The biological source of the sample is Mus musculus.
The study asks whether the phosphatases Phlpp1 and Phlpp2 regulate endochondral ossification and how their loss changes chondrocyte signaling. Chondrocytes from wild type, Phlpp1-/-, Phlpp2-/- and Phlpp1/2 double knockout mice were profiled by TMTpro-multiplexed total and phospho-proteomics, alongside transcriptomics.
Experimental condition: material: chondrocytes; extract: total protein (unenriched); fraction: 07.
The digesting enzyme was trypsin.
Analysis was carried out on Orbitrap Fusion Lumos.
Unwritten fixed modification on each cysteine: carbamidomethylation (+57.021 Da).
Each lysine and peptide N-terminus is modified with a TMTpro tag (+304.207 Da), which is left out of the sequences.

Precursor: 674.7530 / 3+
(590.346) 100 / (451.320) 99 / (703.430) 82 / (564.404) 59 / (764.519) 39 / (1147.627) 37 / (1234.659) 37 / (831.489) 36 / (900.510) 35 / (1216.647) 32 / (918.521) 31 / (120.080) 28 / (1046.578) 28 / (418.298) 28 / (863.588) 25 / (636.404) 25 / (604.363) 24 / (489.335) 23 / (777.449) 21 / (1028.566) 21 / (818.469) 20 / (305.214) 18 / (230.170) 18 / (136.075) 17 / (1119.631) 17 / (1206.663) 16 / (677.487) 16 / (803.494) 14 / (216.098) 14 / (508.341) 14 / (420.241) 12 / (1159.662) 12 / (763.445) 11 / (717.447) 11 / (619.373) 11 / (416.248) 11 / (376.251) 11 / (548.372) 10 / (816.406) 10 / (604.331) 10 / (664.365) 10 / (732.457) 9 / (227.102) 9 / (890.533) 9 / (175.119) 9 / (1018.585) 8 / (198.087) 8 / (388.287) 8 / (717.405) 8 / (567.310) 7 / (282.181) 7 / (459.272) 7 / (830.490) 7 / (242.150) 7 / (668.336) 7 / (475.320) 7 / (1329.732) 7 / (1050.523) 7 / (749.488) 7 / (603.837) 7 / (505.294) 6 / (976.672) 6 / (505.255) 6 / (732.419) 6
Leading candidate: IGDLQSQIVSLLK - 0.99
PTMs: only the fixed ones | Formula: C79[13C]14H162N18[15N]4O26 | Theoretical neutral mass: 2021.2382 Da | Explained intensity: 55% | Bonds covered: 12 of 12 | Order not fixed by the main ion series: none
Assignments: b3 590.346; y1 451.320; b4 703.430; y2 564.404; y4 764.519; b5 831.489; b6-H2O 900.510; b6 918.521; b7 1046.578; b1 418.298; y5 863.588; b7-H2O 1028.566; intact tag 305.214; y3 677.487; a5 803.494; int QS 216.098; b8 1159.662; a7 1018.585; int QS-H2O 198.087; int LQ 242.150; b2 475.320; y6 976.672